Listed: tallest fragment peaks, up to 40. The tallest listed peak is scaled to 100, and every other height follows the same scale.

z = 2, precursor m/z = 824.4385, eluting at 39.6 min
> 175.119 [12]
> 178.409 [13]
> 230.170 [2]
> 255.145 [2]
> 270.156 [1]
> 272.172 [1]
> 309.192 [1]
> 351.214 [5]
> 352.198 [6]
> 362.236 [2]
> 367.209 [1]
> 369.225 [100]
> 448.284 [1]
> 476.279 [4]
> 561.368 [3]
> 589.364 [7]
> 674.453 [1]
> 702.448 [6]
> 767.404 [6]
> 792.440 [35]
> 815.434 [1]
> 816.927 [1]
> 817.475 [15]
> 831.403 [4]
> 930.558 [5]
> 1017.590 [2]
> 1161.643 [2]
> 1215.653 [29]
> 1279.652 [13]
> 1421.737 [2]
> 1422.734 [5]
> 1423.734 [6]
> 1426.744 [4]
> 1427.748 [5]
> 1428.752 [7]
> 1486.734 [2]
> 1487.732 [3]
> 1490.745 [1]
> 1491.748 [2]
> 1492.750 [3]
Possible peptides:
1) (+304.21)-GNIIDLSM(+15.99)DPPR | 0.99
Formula: C64[13C]7H119N17[15N]2O23S
Theoretical neutral mass: 1646.8622 Da
Precursor error: +0.1 ppm
Intensity explained: 81%
Bonds covered: 10 of 11
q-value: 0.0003
Taxon: Homo sapiens
Neutral mass: 1646.862 Da
Specificity: one end was not made by the enzyme
Ions assigned:
| m/z | ion |
|---|---|
| 175.12 | y1 +R |
| 272.17 | y2 +P |
| 369.23 | y3 +P |
| 831.40 | y7 |
| 362.24 | b1 +(+304.21)-G |
| 476.28 | b2 +N |
| 589.36 | b3 +I |
| 702.45 | b4 +I |
| 817.48 | b5 +D |
| 930.56 | b6 +L |
| 1017.59 | b7 +S |
| 1279.65 | b9 +M(+15.99)D |
| 255.15 | y2-NH3 |
| 351.21 | y3-H2O |
| 352.20 | y3-NH3 |
| 767.40 | y7-CH4SO |
| 1215.65 | b9-CH4SO |
| 448.28 | a2 |
| 561.37 | a3 |
| 674.45 | a4 |
| 792.44 | precursor-CH4SO^2+ |
| 815.43 | precursor-H2O^2+ |

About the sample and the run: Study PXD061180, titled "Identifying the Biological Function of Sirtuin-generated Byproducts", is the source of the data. The sample derives from Homo sapiens. The sample: strain: HCT116; material: cell lysate; extract: soluble fraction after 48-58 °C heat gradient; multiplexed treatments: water control, O-acetyl-ADP-ribose, ADP-ribose, nicotinamide, NAD, AMP (1 mM each). Cleavage enzyme: trypsin. The instrument was Orbitrap Fusion Lumos, and the fragmentation method was HCD.